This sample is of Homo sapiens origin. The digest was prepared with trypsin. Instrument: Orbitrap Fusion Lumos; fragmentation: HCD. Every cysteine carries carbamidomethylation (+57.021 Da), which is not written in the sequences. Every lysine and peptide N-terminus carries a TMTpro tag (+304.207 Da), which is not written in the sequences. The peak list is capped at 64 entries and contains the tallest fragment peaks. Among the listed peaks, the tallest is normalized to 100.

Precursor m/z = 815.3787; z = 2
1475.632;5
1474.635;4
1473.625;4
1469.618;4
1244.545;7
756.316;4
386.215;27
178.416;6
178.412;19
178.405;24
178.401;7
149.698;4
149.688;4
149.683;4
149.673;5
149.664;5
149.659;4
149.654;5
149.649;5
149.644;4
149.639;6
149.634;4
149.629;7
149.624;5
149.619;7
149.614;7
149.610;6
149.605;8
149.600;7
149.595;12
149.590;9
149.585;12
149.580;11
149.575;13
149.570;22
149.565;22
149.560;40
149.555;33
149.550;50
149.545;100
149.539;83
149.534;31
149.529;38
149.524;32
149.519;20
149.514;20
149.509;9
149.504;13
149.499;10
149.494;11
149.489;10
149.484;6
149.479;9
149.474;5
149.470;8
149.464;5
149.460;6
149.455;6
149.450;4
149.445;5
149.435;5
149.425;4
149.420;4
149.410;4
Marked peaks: no assignments
Putative peptide: unassigned